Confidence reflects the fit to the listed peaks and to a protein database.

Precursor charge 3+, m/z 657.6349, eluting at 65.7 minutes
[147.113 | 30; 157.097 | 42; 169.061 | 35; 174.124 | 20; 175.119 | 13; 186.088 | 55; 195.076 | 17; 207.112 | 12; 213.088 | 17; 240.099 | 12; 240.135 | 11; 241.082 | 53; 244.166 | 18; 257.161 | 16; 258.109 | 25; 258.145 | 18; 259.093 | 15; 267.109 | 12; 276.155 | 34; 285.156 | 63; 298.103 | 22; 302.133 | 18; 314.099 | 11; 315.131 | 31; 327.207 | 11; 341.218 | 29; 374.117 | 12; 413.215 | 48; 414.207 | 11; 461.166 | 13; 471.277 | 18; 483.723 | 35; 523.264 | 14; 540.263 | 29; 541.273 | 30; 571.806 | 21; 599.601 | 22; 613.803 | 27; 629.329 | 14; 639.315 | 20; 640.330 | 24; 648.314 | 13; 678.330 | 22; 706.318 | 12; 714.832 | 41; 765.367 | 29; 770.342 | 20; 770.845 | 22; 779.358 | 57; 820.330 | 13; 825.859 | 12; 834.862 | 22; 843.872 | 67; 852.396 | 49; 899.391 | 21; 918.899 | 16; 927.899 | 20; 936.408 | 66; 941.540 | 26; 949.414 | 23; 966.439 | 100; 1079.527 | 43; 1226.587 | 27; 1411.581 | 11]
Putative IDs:
* VGQEEDSFINSSHQHEK (confidence 0.99)
PTMs: none
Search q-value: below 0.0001
Protein match: Predicted gene 1140 (Gm14692, A2BH01)
Organism: Mus musculus
Peak identities: 147.113 [y1], 276.155 [y2], 413.215 [y3], 207.112 [y3^2], 541.273 [y4], 678.330 [y5], 765.367 [y6], 852.396 [y7], 966.439 [y8], 483.723 [y8^2], 1079.527 [y9], 540.263 [y9^2], 1226.587 [y10], 613.803 [y10^2], 714.832 [y12^2], 779.358 [y13^2], 843.872 [y14^2], 936.408 [y16^2], 157.097 [b2], 285.156 [b3], 258.145 [y2-H2O], 523.264 [y4-H2O], 949.414 [y8-NH3], 648.314 [y11-H2O^2], 706.318 [y12-NH3^2], 770.342 [y13-H2O^2], 834.862 [y14-H2O^2], 899.391 [y15-NH3^2], 927.899 [y16-NH3^2], 770.845 [b14-H2O^2], 257.161 [a3], 186.088 [int GQ], 240.099 [int QE-H2O], 241.082 [int EE-H2O], 258.109 [int QE], 259.093 [int EE], 267.109 [int HE], 315.131 [int GQE], 374.117 [int EED]

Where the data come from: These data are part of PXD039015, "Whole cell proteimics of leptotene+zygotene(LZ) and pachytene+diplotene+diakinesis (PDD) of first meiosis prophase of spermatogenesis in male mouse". The material is from Mus musculus. Proteolysis was carried out with trypsin. Fragmentation was carried out by HCD, with Q Exactive Plus as the instrument.